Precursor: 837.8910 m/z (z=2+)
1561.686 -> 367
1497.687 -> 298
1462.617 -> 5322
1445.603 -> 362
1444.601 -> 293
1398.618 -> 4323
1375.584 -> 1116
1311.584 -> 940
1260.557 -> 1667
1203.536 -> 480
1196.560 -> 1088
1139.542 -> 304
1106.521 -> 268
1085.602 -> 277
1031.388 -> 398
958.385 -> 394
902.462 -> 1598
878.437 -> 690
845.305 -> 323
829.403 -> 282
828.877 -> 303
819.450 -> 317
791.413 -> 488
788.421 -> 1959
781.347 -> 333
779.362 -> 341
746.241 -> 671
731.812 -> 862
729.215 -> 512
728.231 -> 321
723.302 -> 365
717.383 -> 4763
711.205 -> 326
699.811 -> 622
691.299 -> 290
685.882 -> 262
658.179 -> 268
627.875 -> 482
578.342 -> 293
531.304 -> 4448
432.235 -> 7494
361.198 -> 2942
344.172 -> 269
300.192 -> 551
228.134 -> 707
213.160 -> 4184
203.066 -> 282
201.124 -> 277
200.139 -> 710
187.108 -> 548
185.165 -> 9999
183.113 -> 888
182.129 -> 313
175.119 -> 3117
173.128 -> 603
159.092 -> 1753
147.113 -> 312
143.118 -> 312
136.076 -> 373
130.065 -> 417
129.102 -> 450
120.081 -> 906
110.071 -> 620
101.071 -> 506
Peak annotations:
175.119 y1 +R
361.198 y2 +W
432.235 y3 +A
531.304 y4 +V
717.383 y5 +W
788.421 y6 +A
902.462 y7 +N
1106.521 y9 +GM(ox)
1203.536 y10 +N(-nh3)
1260.557 y11 +G
1375.584 y12 +D
1462.617 y13 +S
731.812 y13²⁺
1561.686 y14 +V
781.347 y14²⁺
213.160 b2 +IV
300.192 b3 +S
958.385 b10
344.172 y2-NH3
1139.542 y10-CH4SO
1196.560 y11-CH4SO
1311.584 y12-CH4SO
1398.618 y13-CH4SO
1444.601 y13-H2O
699.811 y13-CH4SO²⁺
723.302 y13-NH3²⁺
1497.687 y14-CH4SO
185.165 a2
828.877 precursor-H2O²⁺
187.108 int VS
203.066 int SD
159.092 imm(W)
1445.603 y13-H2O isotope
Top hit: IVSDGN(-nh3)GM(ox)NAWVAWR - 75%
Neutral mass: 1673.767 Da

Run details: Proteins were digested with trypsin. Measured on Orbitrap Exploris 480 (HCD).